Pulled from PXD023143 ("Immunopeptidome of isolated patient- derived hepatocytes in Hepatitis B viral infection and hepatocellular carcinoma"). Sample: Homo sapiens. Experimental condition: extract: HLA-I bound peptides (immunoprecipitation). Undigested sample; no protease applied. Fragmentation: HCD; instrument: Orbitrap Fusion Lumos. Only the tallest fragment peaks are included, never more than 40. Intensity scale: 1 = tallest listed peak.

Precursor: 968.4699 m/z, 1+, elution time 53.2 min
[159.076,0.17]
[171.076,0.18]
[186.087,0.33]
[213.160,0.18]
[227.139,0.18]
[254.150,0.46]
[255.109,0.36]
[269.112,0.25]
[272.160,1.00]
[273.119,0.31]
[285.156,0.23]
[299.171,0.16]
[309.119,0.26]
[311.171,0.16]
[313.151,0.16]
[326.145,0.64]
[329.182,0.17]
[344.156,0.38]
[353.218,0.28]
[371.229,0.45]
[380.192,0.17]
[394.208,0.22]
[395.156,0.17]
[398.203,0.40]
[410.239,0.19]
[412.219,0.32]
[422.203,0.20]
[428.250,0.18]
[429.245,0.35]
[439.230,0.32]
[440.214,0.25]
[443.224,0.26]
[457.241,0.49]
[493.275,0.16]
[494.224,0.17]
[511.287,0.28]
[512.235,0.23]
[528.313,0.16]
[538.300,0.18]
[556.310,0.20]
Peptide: GQSALVGSSY
Probability: 0.99
Modified residues: none
Error: +1.6 ppm
Intensity explained: 51%
Protein: Glucose-6-phosphate exchanger SLC37A4 (SLC37A4, O43826)
Position in protein: 256-265
Organism: Homo sapiens
Precursor neutral mass: 967.463 Da
Annotated peaks:
272.160 → int(SAL)
457.241 → b5
254.150 → int(SAL-H2O)
371.229 → int(SALV)
344.156 → b4
429.245 → a5
186.087 → b2
439.230 → b5-H2O
273.119 → b3
440.214 → b5-NH3
269.112 → y2
512.235 → y5
556.310 → b6
538.300 → b6-H2O
395.156 → y4-H2O
494.224 → y5-H2O
528.313 → a6